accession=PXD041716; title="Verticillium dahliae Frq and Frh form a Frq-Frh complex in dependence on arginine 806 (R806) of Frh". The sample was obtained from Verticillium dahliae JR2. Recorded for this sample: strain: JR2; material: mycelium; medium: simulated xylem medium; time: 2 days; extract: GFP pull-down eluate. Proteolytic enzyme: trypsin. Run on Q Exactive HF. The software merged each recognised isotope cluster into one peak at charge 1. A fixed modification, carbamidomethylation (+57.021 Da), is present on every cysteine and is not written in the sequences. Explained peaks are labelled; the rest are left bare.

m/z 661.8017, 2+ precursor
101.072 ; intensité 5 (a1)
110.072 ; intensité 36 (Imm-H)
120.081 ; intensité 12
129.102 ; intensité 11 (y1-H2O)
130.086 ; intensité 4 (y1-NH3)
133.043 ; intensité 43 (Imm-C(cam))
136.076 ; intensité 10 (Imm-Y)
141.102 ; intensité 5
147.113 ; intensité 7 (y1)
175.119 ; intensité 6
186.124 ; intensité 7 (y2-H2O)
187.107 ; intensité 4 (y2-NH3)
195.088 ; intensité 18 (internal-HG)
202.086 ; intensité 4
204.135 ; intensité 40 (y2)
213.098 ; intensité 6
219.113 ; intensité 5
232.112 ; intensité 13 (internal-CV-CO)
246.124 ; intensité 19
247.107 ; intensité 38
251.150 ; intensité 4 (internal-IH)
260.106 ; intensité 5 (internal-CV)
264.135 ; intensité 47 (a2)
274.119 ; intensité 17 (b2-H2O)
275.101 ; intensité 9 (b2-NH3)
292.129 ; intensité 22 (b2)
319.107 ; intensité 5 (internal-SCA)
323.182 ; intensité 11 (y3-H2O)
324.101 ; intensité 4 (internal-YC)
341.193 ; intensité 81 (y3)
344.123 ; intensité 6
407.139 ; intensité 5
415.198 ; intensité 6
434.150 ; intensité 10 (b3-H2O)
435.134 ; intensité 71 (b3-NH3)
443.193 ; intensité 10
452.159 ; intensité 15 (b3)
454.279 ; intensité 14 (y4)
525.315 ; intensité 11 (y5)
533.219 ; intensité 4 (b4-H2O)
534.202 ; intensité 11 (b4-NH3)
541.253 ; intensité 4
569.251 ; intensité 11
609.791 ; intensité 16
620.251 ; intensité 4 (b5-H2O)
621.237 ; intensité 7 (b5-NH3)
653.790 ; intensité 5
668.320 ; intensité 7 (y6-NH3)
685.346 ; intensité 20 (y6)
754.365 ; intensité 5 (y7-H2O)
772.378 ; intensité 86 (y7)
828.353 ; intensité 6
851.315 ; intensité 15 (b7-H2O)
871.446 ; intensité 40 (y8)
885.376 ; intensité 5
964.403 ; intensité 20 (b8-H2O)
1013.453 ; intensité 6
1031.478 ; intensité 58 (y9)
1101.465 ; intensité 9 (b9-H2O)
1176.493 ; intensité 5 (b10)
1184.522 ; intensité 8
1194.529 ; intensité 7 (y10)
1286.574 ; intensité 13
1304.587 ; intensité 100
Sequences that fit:
1) QYCVSCAIHGK | 99%
Modified residues: only the fixed ones | Backbone bonds with an ion: 10 of 10 | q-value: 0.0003 | Source protein: 40S ribosomal protein S26 (BJF96_g6982, A0A444RT20) | Location: 89-99 | Observed mass: 1321.589 Da | Specificity: one end was not made by the enzyme